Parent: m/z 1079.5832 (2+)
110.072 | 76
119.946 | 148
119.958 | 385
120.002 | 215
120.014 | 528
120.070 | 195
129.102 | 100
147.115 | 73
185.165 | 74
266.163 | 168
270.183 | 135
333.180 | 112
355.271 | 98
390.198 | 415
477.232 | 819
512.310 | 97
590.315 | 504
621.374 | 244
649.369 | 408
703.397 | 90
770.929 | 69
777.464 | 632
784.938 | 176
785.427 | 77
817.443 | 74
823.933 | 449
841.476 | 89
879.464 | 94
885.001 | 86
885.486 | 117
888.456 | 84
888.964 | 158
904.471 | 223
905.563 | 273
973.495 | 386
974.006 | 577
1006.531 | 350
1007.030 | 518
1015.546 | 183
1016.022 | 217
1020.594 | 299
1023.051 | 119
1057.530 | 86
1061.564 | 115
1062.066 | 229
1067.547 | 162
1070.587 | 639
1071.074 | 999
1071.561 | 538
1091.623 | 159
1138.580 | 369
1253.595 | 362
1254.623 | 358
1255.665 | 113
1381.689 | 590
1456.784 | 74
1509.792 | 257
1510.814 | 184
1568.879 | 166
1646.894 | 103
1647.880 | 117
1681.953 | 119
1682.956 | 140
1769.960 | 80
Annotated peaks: y1 (147.115), y3 (333.180), y4 (390.198), y5 (477.232), y6 (590.315), y7 (703.397), y8 (817.443), y9 (904.471), y10 (1067.547), y11 (1138.580), y12 (1253.595), y13 (1381.689), y14 (1509.792), y15 2+ (823.933), y16 2+ (888.456), y18 2+ (973.495), y19 2+ (1023.051), b3 (270.183), b5 (512.310), b6 (649.369), b7 (777.464), b8 (905.563), b9 (1020.594), b10 (1091.623), b14 2+ (784.938), b15 (1681.953), b15 2+ (841.476), b19 2+ (1006.531), y1-H2O (129.102), a2 (185.165), a6 (621.374), p-H2O 2+ (1070.587), p-NH3 2+ (1071.074), internal HK (266.163), imm. H (110.072), y16 2+ isotope (888.964), b19 2+ isotope (1007.030), b15 isotope (1682.956)
Call: LVGLEHKKDAYSNILSGGEK 0.99
PTMs: none
Elemental formula: C95H156N26O31
Calculated monoisotopic mass: 2157.1430 Da
From protein: ATP/GTP-binding site motif A (P-loop):ABC transporter:AAA ATPase (MMP1630, Q6LWS6)
Location: 125-144
Precursor neutral mass: 2157.152 Da

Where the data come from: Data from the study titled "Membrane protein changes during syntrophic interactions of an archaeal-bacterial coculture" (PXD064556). Species in the dataset: Nitratidesulfovibrio vulgaris str. Hildenborough and Methanococcus maripaludis S2. Sample details: treatment: monoculture; material: whole cells; medium: CCMA medium, anaerobic, 37 °C; time: stationary phase. The proteins had been digested by trypsin. Acquired on Orbitrap Exploris 480 with HCD.